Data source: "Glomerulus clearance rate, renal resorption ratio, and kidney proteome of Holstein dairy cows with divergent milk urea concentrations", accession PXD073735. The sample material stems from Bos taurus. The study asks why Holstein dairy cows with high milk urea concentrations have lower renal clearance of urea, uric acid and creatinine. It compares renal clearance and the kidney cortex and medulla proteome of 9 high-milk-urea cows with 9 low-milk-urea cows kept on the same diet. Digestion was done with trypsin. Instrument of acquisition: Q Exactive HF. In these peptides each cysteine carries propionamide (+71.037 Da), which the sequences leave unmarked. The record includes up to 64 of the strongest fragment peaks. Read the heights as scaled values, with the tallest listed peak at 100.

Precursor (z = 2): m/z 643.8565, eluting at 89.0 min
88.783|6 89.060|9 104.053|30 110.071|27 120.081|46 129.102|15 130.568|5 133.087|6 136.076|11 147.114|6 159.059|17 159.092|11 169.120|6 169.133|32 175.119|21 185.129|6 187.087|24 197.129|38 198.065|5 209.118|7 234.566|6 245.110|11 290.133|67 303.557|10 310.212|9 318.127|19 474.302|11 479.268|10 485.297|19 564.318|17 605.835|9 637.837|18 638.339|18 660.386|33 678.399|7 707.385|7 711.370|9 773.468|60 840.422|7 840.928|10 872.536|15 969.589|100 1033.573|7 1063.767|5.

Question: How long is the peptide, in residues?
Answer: 10 residues in total.

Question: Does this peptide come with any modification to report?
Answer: No, none to report.

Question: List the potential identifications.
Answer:
- MWPVLWTVVR | 0.99

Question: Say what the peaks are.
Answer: 175.12 y1, 474.30 y4, 660.39 y5, 773.47 y6, 872.54 y7, 969.59 y8, 485.30 y8++, 318.13 b2, 290.13 a2, 169.13 PV-CO internal, 197.13 PV internal, 310.21 PVL internal, 104.05 M immonium, 159.09 W immonium

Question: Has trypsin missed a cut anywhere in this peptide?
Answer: Zero missed sites.

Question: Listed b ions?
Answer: b2.

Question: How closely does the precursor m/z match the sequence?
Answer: Calculated m/z: 643.8575; error: -1.6 ppm.